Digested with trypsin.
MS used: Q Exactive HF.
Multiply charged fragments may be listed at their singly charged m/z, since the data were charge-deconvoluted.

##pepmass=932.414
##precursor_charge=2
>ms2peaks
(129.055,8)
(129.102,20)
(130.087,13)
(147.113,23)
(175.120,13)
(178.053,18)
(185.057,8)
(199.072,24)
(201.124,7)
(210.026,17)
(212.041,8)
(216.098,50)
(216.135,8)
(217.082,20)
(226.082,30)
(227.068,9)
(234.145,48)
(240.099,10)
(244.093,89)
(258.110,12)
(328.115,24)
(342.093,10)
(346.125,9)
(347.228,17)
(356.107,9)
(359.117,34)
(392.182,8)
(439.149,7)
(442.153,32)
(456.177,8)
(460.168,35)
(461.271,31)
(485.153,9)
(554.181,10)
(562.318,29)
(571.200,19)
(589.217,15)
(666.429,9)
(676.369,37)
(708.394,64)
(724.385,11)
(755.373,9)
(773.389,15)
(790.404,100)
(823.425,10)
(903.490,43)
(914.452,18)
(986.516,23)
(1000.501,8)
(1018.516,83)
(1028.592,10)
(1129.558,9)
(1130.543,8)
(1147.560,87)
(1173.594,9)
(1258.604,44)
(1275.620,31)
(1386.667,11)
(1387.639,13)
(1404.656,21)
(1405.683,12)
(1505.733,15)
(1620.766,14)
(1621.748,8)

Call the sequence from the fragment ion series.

The precursor at m/z 932.414, charge 2+, has a neutral mass of 1862.813 Da.

y ladder as read from the C-terminus, with water plus a proton (19.018) as the base:
y1 147.113: +128.095 = K
y2 234.145: +87.032 = S
y3 347.228: +113.083 = L/I
y4 461.271: +114.043 = N
y5 562.318: +101.047 = T
y6 676.369: +114.051 = N
y7 790.404: +114.035 = N
y8 903.490: +113.086 = L/I
y9 1018.516: +115.026 = D
y10 1147.560: +129.044 = E
y11 1275.620: +128.060 = Q
y12 1404.656: +129.036 = E
Interval from the last y ion to the full peptide (MH+): 459.16 = a stretch of undetermined residues

In the b series, reading runs from the N-terminus and begins at a proton (1.007):
b2 244.093: +243.086 = a gap consistent with D + Q, or E + N, or G + W
b3 359.117: +115.024 = D
b4 460.168: +101.051 = T
b5 589.217: +129.049 = E

These singly charged ions give only part of the sequence: <243.086>DTEQEDLNNTNLSK. Each L may be isoleucine.

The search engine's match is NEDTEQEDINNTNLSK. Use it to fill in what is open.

NE accounts for the 243.086 gap (calc. 243.086).
Total: 1862.813 Da calculated, 1862.813 Da from the precursor.

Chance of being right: 99%
Assigned peaks:
- y_1, 147.11
- y_2, 234.15
- y_3, 347.23
- y_4, 461.27
- y_5, 562.32
- y_6, 676.37
- y_7, 790.40
- y_8, 903.49
- y_9, 1018.52
- y_10, 1147.56
- y_11, 1275.62
- y_12, 1404.66
- b_2, 244.09
- b_3, 359.12
- b_4, 460.17
- b_5, 589.22
- y_1-H2O, 129.10
- y_1-NH3, 130.09
- y_2-H2O, 216.14
- y_7-NH3, 773.39
- y_9-H2O, 1000.50
- y_10-H2O, 1129.56
- y_10-NH3, 1130.54
- y_11-NH3, 1258.60
- y_12-H2O, 1386.67
- y_12-NH3, 1387.64
- b_2-H2O, 226.08
- b_2-NH3, 227.07
- b_3-NH3, 342.09
- b_4-H2O, 442.15
- b_5-H2O, 571.20
- a_2, 216.10
- internal DT-H2O, 199.07
- internal LS, 201.12
- internal DT, 217.08
- internal EQ-H2O, 240.10
- internal EQ, 258.11
- internal EDT-H2O, 328.12
- internal EDT, 346.13